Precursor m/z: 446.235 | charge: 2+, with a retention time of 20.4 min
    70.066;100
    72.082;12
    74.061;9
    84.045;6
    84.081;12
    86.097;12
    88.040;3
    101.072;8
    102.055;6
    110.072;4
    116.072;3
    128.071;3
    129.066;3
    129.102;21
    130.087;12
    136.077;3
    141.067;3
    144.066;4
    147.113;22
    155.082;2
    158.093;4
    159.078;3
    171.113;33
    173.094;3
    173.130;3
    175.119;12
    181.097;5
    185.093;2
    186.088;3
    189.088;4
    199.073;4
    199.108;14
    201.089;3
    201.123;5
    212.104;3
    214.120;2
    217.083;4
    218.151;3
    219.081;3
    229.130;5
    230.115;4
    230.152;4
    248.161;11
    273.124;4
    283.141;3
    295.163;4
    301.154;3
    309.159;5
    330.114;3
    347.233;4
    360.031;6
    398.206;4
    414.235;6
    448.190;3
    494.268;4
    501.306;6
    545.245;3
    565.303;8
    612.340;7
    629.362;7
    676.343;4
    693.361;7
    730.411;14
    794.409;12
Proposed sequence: PTQAM[+15.9949]VTK [fairly high, 90%]
Mods: oxidation on M5; Calculated monoisotopic mass: 890.4532 Da; Matched intensity: 76%; Cleavages seen: 7 of 7
Marked peaks: 147.113 [y1]; 248.161 [y2]; 347.233 [y3]; 494.268 [y4]; 565.303 [y5]; 693.361 [y6]; 794.409 [y7]; 199.108 [b2]; 398.206 [b4]; 545.245 [b5]; 129.102 [y1-H2O]; 130.087 [y1-NH3]; 230.152 [y2-H2O]; 501.306 [y5-CH4SO]; 629.362 [y6-CH4SO]; 676.343 [y6-NH3]; 730.411 [y7-CH4SO]; 181.097 [b2-H2O]; 309.159 [b3-H2O]; 171.113 [a2]; 414.235 [p-CH4SO++]; 173.130 [internal-VT-CO]; 201.123 [internal-VT]; 212.104 [internal-TQ-H2O]; 219.081 [internal-AM[+15.9949]]; 230.115 [internal-TQ]; 283.141 [internal-TQA-H2O]; 301.154 [internal-TQA]; 448.190 [internal-TQAM[+15.9949]]; 70.066 [immonium P]; 72.082 [immonium V]; 74.061 [immonium T]; 84.045 [immonium Q-NH3]; 84.081 [immonium K-NH3]; 101.072 [immonium Q]

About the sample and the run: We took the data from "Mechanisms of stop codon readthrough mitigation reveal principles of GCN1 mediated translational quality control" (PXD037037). Species listed for the study: Caenorhabditis elegans and Homo sapiens. Proteolysis: trypsin. How were the spectra acquired? On Q Exactive HF, using HCD.